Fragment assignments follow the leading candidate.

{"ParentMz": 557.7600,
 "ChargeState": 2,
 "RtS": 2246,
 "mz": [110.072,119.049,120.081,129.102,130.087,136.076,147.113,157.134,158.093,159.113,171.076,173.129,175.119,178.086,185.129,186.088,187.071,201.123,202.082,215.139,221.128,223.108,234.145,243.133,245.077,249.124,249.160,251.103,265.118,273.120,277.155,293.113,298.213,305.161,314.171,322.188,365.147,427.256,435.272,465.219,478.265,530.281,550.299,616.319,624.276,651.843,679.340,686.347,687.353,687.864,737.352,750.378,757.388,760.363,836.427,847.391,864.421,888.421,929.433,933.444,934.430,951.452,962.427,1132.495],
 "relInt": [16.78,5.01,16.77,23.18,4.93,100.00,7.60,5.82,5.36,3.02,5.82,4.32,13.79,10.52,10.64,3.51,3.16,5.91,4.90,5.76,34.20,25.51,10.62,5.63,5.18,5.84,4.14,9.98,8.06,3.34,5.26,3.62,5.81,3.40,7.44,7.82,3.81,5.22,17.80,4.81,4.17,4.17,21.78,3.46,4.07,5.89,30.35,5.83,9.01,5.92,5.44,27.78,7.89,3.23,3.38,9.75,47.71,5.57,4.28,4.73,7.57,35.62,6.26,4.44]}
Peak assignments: 120.081 -> Imm-F; 136.076 -> Imm-Y; 158.093 -> y1-NH3; 175.119 -> y1; 186.088 -> internal-NA; 202.082 -> internal-SN; 223.108 -> a2; 245.077 -> internal-ED; 251.103 -> b2; 273.120 -> internal-SNA; 305.161 -> y2-NH3; 322.188 -> y2; 365.147 -> b3; 435.272 -> y3; 550.299 -> y4; 679.340 -> y5; 750.378 -> y6; 847.391 -> y7-NH3; 864.421 -> y7; 933.444 -> y8-H2O; 934.430 -> y8-NH3; 951.452 -> y8
Call: YSNAEDIFR, probability 0.90
Mods: none | Mass error: -3.3 ppm | Share of listed intensity explained: 58% | Bonds covered: 8 of 8 | Species: Homo sapiens | Observed mass: 1113.505 Da

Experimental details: The origin of the sample is Homo sapiens. Which fragmentation method? HCD.